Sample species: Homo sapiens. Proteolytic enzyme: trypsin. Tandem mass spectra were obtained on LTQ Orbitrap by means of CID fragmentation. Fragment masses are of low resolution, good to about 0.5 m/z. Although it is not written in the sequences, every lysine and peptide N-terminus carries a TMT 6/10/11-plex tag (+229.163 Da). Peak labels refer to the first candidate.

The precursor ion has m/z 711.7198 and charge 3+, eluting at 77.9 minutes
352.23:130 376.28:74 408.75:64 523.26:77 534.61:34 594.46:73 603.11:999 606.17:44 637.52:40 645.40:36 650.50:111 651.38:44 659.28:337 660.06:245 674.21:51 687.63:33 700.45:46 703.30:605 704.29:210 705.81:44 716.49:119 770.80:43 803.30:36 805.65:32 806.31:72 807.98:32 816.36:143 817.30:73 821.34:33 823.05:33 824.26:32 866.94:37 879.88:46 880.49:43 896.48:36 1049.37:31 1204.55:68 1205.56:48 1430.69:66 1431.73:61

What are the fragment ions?
376.28 y1 +K, 606.17 y3 +DD, 703.30 y4 +P, 352.23 y4++, 816.36 y5 +L, 408.75 y5++, 821.34 y13++, 1204.55 b9, 603.11 b9++, 659.28 b10++ +L, 1430.69 b11 +L, 700.45 b4-H2O, 650.50 b10-H2O++ or y10++, 704.29 y4 isotope, 817.30 y5 isotope, 1205.56 b9 isotope, 1431.73 b11 isotope

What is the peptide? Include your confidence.
1. DFLLDEANGLLPDDK (0.99)

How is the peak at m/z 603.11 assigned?
It is b9++ at m/z 603.11: the first 9 residues (DFLLDEANG), charge 2+.

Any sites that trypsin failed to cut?
No site was missed.